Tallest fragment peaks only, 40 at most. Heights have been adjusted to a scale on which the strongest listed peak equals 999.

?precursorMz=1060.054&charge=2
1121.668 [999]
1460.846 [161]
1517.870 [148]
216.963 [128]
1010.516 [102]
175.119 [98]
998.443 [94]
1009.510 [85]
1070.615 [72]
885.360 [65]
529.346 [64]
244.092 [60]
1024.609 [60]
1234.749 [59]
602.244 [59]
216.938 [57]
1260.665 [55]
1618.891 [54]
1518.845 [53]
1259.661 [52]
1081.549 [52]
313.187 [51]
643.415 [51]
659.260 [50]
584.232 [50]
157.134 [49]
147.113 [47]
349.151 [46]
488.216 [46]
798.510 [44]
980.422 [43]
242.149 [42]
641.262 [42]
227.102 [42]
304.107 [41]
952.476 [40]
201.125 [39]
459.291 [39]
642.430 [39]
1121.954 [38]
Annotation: 175.12 is y1 +R | 529.35 is y5 | 642.43 is y6 +L | 798.51 is y8 +GV | 1024.61 is y10 +PE | 1121.67 is y11 +P | 1234.75 is y12 +L | 1460.85 is y14 +PE | 1517.87 is y15 +G | 602.24 is b6 | 659.26 is b7 +G | 885.36 is b9 +PE | 998.44 is b10 +L | 584.23 is b6-H2O | 980.42 is b10-H2O | 227.10 is int. PE | 242.15 is int. LGA | 244.09 is int. DQ
Match: AADQDTGPELPPEGVLGALLR
Confidence: confident, 99%
Elemental formula: C92H151N25O32; Share of listed intensity explained: 64%; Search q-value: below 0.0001; Protein: Proprotein convertase subtilisin/kexin type 1 inhibitor (PCSK1N, F6Q794); Species: Bos taurus; Neutral mass: 2118.093 Da

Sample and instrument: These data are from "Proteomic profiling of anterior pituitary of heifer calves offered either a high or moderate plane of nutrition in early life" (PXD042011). Species of origin: Bos taurus. The sample: material: anterior pituitary; time: 21 weeks of age. The protein sample was treated with trypsin for digestion. The mass spectrometer used was Q Exactive HF, with HCD as the fragmentation method.